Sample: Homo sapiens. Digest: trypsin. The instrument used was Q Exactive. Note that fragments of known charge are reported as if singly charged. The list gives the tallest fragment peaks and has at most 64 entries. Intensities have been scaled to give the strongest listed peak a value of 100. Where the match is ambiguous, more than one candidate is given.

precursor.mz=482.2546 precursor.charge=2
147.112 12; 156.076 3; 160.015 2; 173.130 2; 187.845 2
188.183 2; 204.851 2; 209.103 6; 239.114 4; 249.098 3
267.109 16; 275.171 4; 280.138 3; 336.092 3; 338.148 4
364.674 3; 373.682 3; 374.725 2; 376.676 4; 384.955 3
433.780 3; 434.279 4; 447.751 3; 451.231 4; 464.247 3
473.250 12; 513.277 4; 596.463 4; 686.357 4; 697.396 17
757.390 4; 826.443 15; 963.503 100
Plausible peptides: {"HEAIHTGAK": "confident, 99%"}
Theoretical neutral mass: 962.4934 Da
Explained intensity: 78%
Backbone bonds with an ion: 7 of 8
Measured neutral mass: 962.495 Da
Order not shown by the fragments: H5-T6
Annotated peaks:
147.112 12 <y1>; 156.076 3 <unknown>; 160.015 2 <unknown>; 173.130 2 <unknown>; 187.845 2 <unknown>
188.183 2 <unknown>; 204.851 2 <unknown>; 209.103 6 <unknown>; 239.114 4 <a2>; 249.098 3 <b2-H2O>
267.109 16 <b2>; 275.171 4 <y3>; 280.138 3 <unknown>; 336.092 3 <unknown>; 338.148 4 <b3>
364.674 3 <b7-H2O²⁺>; 373.682 3 <b7²⁺>; 374.725 2 <unknown>; 376.676 4 <unknown>; 384.955 3 <unknown>
433.780 3 <unknown>; 434.279 4 <unknown>; 447.751 3 <unknown>; 451.231 4 <b4>; 464.247 3 <unknown>
473.250 12 <parent-H2O²⁺>; 513.277 4 <y5>; 596.463 4 <unknown>; 686.357 4 <unknown>; 697.396 17 <y7>
757.390 4 <unknown>; 826.443 15 <y8>; 963.503 100 <parent>